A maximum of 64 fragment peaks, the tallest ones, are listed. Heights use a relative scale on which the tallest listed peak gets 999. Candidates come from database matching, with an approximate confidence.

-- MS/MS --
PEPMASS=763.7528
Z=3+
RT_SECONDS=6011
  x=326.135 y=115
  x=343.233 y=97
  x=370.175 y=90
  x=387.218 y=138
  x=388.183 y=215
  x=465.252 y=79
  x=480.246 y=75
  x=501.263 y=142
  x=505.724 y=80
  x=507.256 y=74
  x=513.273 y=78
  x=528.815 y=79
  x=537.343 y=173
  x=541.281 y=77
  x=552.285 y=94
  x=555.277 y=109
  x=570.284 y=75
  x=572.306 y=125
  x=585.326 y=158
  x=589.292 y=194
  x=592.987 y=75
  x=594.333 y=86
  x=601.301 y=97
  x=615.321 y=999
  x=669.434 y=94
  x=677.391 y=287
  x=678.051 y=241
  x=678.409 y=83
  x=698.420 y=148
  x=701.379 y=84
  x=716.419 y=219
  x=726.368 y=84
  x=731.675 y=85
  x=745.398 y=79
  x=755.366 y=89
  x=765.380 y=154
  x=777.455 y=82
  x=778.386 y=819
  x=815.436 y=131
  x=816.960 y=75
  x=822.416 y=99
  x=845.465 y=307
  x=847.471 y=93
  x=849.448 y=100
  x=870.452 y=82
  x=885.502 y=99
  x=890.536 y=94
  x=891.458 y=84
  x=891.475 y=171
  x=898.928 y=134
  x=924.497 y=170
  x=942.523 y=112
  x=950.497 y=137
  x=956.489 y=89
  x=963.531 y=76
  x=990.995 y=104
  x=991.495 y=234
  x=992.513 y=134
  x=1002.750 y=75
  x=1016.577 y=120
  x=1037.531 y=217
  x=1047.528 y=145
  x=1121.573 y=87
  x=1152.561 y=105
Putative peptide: STGAALSIAIGLLETLYPNTGAR
Chance of being right: 90%
Modifications: none
Elemental formula: C101H169N27O33
Intensity explained: 33%
Cleavages seen: 10 of 22
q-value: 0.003
Measured neutral mass: 2288.237 Da
Residues whose order the peaks leave open: S1-A5, S7-I8, A9-I10, P18-R23
Fragment annotation:
| m/z | ion |
|---|---|
| 615.321 | y(6) |
| 778.386 | y(7) +Y |
| 891.475 | y(8) +L |
| 992.513 | y(9) +T |
| 1121.573 | y(10) +E |
| 388.183 | b(5) |
| 501.263 | b(6) +L |
| 701.379 | b(8) +SI |
| 885.502 | b(10) +AI |
| 942.523 | b(11) +G |
| 552.285 | y(10)-H2O++ |
| 370.175 | b(5)-H2O |
| 570.284 | b(7)-H2O |

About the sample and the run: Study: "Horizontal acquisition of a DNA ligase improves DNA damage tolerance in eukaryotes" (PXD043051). The sample under study is from Adineta vaga. Conditions of this sample: material: whole animal soluble protein extract. For digestion, trypsin was used. Instrument of acquisition: timsTOF Pro.